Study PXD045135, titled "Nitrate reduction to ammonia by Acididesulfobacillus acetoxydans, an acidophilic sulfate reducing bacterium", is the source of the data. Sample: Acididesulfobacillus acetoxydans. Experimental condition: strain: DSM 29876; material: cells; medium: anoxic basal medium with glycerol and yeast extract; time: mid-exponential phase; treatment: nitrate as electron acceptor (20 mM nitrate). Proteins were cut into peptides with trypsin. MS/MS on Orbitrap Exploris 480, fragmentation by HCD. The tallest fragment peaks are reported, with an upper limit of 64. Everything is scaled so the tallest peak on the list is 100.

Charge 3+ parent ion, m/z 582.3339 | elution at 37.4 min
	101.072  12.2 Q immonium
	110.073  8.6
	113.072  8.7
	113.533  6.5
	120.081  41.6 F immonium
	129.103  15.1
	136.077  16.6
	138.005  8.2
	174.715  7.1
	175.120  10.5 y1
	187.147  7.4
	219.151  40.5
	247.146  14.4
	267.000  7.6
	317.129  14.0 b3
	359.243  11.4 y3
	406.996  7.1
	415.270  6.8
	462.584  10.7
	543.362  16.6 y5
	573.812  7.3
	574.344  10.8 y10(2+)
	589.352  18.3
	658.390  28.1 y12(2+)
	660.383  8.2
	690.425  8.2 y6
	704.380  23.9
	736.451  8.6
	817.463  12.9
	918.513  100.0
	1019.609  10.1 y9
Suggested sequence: GMQIPAKTDLFALLAR
Conf.: very strong, 99%
Molecular formula: C79H133N21O21S
Error: +5.3 ppm
Bonds covered: 8 of 15
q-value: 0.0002
Likely also present: FVTLDLMGLR [z=2] - 247.146 = b2 | 589.352 = y5 | 704.380 = y6 | 817.463 = y7 | 918.513 = y8